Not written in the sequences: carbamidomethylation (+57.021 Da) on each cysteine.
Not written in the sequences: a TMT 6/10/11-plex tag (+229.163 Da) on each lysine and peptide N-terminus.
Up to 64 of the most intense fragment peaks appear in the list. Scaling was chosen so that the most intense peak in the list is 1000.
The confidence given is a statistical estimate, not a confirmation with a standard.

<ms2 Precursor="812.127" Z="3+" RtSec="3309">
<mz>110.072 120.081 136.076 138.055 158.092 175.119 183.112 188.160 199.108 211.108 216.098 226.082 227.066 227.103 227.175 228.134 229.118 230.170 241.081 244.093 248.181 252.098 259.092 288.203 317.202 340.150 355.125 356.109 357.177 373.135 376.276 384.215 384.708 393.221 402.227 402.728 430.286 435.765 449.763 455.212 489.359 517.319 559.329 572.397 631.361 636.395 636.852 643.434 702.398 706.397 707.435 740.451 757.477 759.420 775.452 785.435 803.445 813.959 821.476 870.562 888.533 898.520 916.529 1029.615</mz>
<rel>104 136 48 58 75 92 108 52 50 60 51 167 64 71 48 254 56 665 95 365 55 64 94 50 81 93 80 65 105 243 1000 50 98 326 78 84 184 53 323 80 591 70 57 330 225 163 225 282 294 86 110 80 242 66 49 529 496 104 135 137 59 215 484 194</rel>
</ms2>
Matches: {"SLSNATIINEEVLNAM[Oxidation]LK": "99%"}
Elemental formula: C100[13C]8H186N24[15N]2O34S | Theoretical neutral mass: 2433.3555 Da | Matched intensity: 75% | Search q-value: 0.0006 | Neutral mass: 2433.359 Da
Peak annotations: 211.108 [int(EV-H2O)]; 216.098 [int(NE-CO)]; 226.082 [int(NE-H2O)]; 227.175 [int(II)]; 228.134 [int(IN)]; 229.118 [int(EV)]; 230.170 [tag ion]; 241.081 [int(EE-H2O)]; 244.093 [int(NE)]; 259.092 [int(EE)]; 317.202 [b1]; 355.125 [int(NEE-H2O)]; 357.177 [int(INE)]; 373.135 [int(NEE)]; 376.276 [y1]; 402.728 [y5-NH3²⁺]; 430.286 [b2]; 489.359 [y2]; 517.319 [b3]; 572.397 [y3-CH4SO]; 631.361 [b4]; 636.395 [y3]; 643.434 [y4-CH4SO]; 702.398 [b5]; 707.435 [y4]; 757.477 [y5-CH4SO]; 775.452 [a6]; 785.435 [b6-H2O]; 803.445 [b6]; 821.476 [y5]; 870.562 [y6-CH4SO]; 888.533 [a7]; 898.520 [b7-H2O]; 916.529 [b7]; 1029.615 [b8]

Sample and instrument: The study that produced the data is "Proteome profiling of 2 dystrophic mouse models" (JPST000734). The biological source of the sample is Mus musculus. Conditions of this sample: strain: C57BL/6 background; material: tibialis anterior muscle; health: mixed: healthy and Duchenne muscular dystrophy models; multiplexed genotypes: wild type, mdx, mdx52 (3 mice each); fraction: IEF fraction 58. Proteolytic enzyme: trypsin. Instrument used: Q Exactive. Fragmentation used: HCD.